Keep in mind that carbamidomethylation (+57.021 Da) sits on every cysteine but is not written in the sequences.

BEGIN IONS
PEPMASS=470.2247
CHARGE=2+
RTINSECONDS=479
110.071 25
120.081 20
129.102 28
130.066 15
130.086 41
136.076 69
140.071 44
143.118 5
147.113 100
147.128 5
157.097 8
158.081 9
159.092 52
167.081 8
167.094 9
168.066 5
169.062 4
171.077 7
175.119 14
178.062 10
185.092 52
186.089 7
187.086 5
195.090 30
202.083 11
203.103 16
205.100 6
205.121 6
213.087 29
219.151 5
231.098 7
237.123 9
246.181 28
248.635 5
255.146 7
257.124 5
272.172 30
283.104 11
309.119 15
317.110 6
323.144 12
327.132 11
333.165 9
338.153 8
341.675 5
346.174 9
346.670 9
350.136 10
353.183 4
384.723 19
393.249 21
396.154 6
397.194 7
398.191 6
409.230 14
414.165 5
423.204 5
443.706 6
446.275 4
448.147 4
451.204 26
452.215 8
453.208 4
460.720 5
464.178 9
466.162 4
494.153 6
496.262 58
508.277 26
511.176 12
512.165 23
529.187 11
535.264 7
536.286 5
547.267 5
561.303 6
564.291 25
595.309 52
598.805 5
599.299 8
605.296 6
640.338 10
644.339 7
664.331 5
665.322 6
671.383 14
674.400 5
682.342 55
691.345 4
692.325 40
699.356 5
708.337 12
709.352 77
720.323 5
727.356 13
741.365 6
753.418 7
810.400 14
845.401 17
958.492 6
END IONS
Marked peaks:
y1 +K 147.113
y2 +V 246.181
y3 +F 393.249
y4 +D 508.277
y5 +S 595.309
y6 +N 709.352
y7 +T 810.400
b2 +ET 231.098
y1-H2O 129.102
y1-NH3 130.086
y6-H2O 691.345
y6-NH3 692.325
y6-H2O++ 346.174
y6-NH3++ 346.670
y7-NH3++ 397.194
b2-H2O 213.087
b3-H2O 327.132
b4-H2O 414.165
b5-H2O 529.187
a2 203.103
int. NSD 317.110
int. SDF 350.136
int. NSDF 464.178
imm F 120.081
Best hit: ETNSDFVK [very strong, 99%]
Mods: none; Elemental formula: C40H62N10O16; Share of listed intensity explained: 37%; From protein: Pentraxin family member (LOC118307955, A0A8D3B4X3); Measured neutral mass: 938.435 Da

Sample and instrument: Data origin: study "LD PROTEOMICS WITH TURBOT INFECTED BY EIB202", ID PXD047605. Sample origin: Scophthalmus maximus. The sample: material: liver lipid droplets; time: 48 hours post-injection; treatment: PBS injection (control). Digest: trypsin. Fragmentation: HCD; instrument: Q Exactive HF.